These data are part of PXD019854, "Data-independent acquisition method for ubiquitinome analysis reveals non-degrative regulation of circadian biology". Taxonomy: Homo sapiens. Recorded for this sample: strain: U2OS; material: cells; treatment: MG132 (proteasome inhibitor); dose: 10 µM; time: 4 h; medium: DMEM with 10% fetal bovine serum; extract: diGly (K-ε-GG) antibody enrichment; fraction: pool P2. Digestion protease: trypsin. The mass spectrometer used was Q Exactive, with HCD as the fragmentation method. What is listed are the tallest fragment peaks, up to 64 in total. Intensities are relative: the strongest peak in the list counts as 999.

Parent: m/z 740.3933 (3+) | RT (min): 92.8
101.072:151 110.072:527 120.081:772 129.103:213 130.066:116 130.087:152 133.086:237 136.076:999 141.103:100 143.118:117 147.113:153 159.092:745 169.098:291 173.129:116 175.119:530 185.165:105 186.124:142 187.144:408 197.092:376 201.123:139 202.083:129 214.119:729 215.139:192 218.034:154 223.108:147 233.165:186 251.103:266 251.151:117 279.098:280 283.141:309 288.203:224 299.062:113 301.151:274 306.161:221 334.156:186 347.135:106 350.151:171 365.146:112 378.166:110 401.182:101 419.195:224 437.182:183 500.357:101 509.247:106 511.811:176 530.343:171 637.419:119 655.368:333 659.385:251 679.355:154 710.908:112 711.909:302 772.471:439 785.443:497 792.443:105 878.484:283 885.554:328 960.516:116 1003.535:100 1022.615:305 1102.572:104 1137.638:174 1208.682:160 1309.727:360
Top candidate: VNSYWFITADHLIEK(+114.04)LR (0.99)
Formula: C103H155N27O28; Error: +2.1 ppm; Backbone bonds with an ion: 15 of 16; Source protein: Adenosine 5'-monophosphoramidase HINT3 (HINT3, Q9NQE9); Location: 165-181; Stretches of unproven order: V1-N2
Labelled peaks:
101.072 151 n/a
110.072 527 Imm-H
120.081 772 Imm-F
129.103 213 n/a
130.066 116 n/a
130.087 152 n/a
133.086 237 n/a
136.076 999 Imm-Y
141.103 100 n/a
143.118 117 n/a
147.113 153 n/a
159.092 745 Imm-W
169.098 291 n/a
173.129 116 n/a
175.119 530 y1
185.165 105 n/a
186.124 142 a2
187.144 408 internal-IT-CO
197.092 376 b2-NH3
201.123 139 n/a
202.083 129 internal-NS
214.119 729 b2
215.139 192 internal-IT
218.034 154 n/a
223.108 147 internal-SY-CO
233.165 186 n/a
251.103 266 internal-SY
251.151 117 internal-HL
279.098 280 n/a
283.141 309 b3-H2O
288.203 224 y2
299.062 113 n/a
301.151 274 b3
306.161 221 internal-WF-CO
334.156 186 internal-WF
347.135 106 internal-NSY-H2O
350.151 171 internal-YW
365.146 112 internal-NSY
378.166 110 n/a
401.182 101 n/a
419.195 224 n/a
437.182 183 internal-SYW
500.357 101 n/a
509.247 106 n/a
511.811 176 y7^2
530.343 171 y3
637.419 119 n/a
655.368 333 y10^2
659.385 251 y4
679.355 154 n/a
710.908 112 n/a
711.909 302 y11^2
772.471 439 y5
785.443 497 y12^2
792.443 105 n/a
878.484 283 y13^2
885.554 328 y6
960.516 116 n/a
1003.535 100 y15^2
1022.615 305 y7
1102.572 104 n/a
1137.638 174 y8
1208.682 160 y9
1309.727 360 y10